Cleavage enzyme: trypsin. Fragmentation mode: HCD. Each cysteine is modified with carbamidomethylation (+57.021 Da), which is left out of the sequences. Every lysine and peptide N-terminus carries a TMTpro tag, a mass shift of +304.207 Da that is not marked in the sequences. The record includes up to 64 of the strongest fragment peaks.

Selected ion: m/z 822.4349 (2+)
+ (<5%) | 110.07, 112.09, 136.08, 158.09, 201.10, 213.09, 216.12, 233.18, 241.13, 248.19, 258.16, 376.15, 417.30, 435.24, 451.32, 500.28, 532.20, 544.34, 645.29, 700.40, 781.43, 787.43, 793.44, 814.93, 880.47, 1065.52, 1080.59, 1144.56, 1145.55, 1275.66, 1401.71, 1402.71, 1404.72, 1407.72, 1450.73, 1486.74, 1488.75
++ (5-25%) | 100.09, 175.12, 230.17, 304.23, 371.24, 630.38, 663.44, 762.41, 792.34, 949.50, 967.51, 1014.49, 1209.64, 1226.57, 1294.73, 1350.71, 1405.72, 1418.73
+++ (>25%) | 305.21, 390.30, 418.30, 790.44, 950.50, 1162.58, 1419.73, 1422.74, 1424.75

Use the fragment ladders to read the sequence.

The precursor appears at m/z 822.4349 with charge 2+; its neutral mass is 1642.855 Da.

Stepping through the y ions from the C-terminus, beginning from water plus a proton (19.018):
y1 175.12: +156.10 = R
y3 435.24: +260.12 = a gap consistent with L/I + M(+15.99), or P + Y
y? 1014.49: +579.25 = an unresolved gap
y? 1226.57: +212.08 = a gap consistent with D + P
Final y -> MH+: 417.29 = L/I with the terminal +304.21

Beginning at a proton (1.007), read the b ions from the N-terminus:
b1 418.30: +417.29 = L/I with the terminal +304.21
b3 630.38: +212.08 = a gap consistent with D + P
b4 793.44: +163.06 = Y
b5 880.47: +87.03 = S
b6 967.51: +87.04 = S
b7 1080.59: +113.08 = L/I
b8 1209.64: +129.05 = E
The whole peptide (MH+ - H2O) lies 416.21 above the last b ion, matching an unresolved gap

The steps fix L(212.08 Da)YSSLE(260.12 Da)R, where a mass stands for residues that they leave open. Read L as L or I.

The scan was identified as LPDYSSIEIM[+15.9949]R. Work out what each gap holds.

PD weighs 212.080, for the gap of 212.08.
IM[+15.9949] weighs 260.119, for the gap of 260.12.
Whole peptide: calculated 1642.856 Da, measured 1642.855.

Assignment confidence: very strong
Peak annotations: 790.44 [prec-CH4SO++] | 1162.58 [y10-CH4SO] | 418.30 [b1] | 950.50 [y8-CH4SO] | 390.30 [a1] | 305.21 [cleaved tag] | 630.38 [b3] | 175.12 [y1] | 371.24 [y3-CH4SO] | 1226.57 [y10] | 1209.64 [b8] | 967.51 [b6] | 949.50 [b6-H2O] | 1014.49 [y8] | 136.08 [imm Y] | 787.43 [y7-CH4SO] | 1080.59 [b7] | 880.47 [b5] | 1065.52 [y9-CH4SO] | 793.44 [b4] | 700.40 [y6-CH4SO] | 435.24 [y3] | 376.15 [int. PDY] | 158.09 [y1-NH3] | 258.16 [y2-CH4SO] | 500.28 [y4-CH4SO] | 112.09 [imm R-NH3]